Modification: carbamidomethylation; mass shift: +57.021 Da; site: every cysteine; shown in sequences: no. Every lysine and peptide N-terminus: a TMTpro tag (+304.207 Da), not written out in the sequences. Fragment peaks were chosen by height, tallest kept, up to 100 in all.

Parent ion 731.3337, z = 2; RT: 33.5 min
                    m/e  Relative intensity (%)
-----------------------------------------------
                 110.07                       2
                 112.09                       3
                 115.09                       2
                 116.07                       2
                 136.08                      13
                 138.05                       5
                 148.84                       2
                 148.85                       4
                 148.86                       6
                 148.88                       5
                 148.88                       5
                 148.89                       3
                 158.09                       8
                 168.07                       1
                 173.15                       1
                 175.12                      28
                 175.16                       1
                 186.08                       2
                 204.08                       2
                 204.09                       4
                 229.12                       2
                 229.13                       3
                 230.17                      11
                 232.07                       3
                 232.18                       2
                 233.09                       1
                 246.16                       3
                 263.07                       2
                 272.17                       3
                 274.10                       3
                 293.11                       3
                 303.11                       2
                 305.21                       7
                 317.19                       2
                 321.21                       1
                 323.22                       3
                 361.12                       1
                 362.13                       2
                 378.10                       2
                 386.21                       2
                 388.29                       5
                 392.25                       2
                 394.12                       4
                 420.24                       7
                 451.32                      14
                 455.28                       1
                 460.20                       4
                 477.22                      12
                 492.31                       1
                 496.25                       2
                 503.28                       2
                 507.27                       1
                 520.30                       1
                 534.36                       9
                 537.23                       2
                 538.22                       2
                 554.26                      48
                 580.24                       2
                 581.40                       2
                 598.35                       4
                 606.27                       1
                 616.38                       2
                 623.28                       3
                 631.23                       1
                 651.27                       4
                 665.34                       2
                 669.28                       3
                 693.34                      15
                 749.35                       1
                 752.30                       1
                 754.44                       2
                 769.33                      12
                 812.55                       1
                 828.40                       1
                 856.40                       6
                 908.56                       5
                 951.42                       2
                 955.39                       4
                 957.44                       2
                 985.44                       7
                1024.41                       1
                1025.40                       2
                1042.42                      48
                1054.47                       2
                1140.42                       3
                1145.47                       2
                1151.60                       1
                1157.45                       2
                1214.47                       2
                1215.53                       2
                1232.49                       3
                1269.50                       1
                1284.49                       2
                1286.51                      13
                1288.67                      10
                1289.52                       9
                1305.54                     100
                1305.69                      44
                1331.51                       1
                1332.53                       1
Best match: DSGEYECAAR (high)
Modified residues: only the fixed ones
Formula: C53[13C]7H93N15[15N]2O23S
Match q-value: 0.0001
From protein: Platelet-derived growth factor receptor alpha (Pdgfra, P26618)
Protein's organism: Mus musculus
Observed mass: 1460.653 Da
Identified fragments: {"112.09": "imm R-17", "136.08": "imm Y", "158.09": "y1-17", "175.12": "y1", "229.13": "y2-17", "246.16": "y2", "274.10": "internal-SGE", "303.11": "internal-CAA", "305.21": "cleaved tag", "317.19": "y3", "361.12": "internal-ECA", "392.25": "a1", "420.24": "b1", "460.20": "y4-17", "477.22": "y4", "507.27": "b2", "606.27": "y5", "665.34": "a4", "693.34": "b4", "752.30": "y6-17", "769.33": "y6", "828.40": "a5", "856.40": "b5", "955.39": "y8", "957.44": "a6", "985.44": "b6", "1024.41": "y9-18", "1025.40": "y9-17", "1042.42": "y9", "1145.47": "b7"}

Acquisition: This sample is of Mus musculus origin. The sample: material: chondrocytes; extract: total protein (unenriched); fraction: 04. Peptides were generated by digestion with trypsin. Instrument | Orbitrap Fusion Lumos.